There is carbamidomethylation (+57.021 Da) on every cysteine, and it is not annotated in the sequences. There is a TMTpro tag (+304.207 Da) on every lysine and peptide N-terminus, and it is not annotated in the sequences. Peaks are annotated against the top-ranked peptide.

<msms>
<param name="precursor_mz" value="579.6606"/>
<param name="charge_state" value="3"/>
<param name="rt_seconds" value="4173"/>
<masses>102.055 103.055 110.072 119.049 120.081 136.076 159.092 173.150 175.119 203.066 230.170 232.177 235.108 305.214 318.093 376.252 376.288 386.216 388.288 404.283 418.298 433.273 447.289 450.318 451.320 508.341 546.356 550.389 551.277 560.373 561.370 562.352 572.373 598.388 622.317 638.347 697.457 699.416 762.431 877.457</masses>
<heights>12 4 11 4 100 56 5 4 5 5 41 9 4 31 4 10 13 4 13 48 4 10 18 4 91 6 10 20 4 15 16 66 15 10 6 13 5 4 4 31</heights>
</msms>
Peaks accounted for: {"451.320": "y1", "550.389": "y2", "697.457": "y3", "376.252": "b1", "447.289": "b2", "560.373": "b3", "762.431": "b5", "877.457": "b6", "203.066": "int. SD", "318.093": "int. SDD", "120.081": "imm. F", "136.076": "imm. Y", "305.214": "cleaved tag"}
Possible identities: {"AALSDDYFVK": "near certain, 99%"}
Modifications: only the fixed ones
Theoretical neutral mass: 1735.9642 Da
Matched intensity: 53%

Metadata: The origin of the sample is Arabidopsis thaliana. The study asks how autophagy contributes to acquired thermotolerance in Arabidopsis lacking the HSP70 co-chaperone FES1a. atg7 and atg7 fes1a seedlings were heat-acclimated, exposed to lethal heat stress and allowed to recover for 24 h, with unstressed seedlings as controls, in three biological replicates. Proteomes were compared by TMT quantitative proteomics. Conditions of this sample: material: seedlings; medium: MS solid medium. The peptides result from digestion with trypsin. The spectra come from Q Exactive HF, and fragmentation was by HCD.